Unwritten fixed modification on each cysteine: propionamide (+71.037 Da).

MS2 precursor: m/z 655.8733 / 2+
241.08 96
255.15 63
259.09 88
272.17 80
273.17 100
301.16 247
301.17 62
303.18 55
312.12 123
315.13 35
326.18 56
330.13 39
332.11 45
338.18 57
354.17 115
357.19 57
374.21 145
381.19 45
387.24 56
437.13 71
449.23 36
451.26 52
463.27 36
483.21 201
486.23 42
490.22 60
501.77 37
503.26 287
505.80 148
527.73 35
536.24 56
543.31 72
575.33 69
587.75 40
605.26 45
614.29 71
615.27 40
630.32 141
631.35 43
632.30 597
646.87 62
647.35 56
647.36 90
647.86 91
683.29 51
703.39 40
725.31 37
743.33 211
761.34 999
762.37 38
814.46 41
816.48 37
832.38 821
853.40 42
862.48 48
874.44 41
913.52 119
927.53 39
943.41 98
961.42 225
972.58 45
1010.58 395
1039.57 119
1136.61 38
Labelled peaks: y9 1010.58 | b3 301.16 | y9²⁺ 505.80 | y8 913.52 | b10 1039.57 | a3 273.17 | prec-NH3²⁺ iso1 647.86 | prec-NH3²⁺ 647.36 | y2 272.17 | y10-NH3²⁺ 575.33 | y2-NH3 255.15 | prec-H2O²⁺ 646.87 | b4-NH3 381.19 | y6 703.39 | b11 1136.61 | y7 816.48 | b9²⁺ 463.27
Best match: SGRPPLGFLNPR
Confidence in the match: firm, 99%
Mass error: +5.0 ppm
Explained intensity: 24%
Bonds covered: 7 of 11
Source protein: Tripeptidyl-peptidase 1 (TPP1, O14773)
Residues: 495-506
Organism: Homo sapiens
Neutral mass: 1309.732 Da
Residues the ladder does not order: S1-R3, G7-L9

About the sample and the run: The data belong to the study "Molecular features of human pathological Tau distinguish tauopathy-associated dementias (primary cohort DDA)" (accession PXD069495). This one is from Homo sapiens. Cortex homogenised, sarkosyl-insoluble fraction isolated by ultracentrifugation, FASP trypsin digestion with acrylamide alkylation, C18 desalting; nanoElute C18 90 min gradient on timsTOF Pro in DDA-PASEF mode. Proteins were cut into peptides with trypsin. MS used: timsTOF Pro.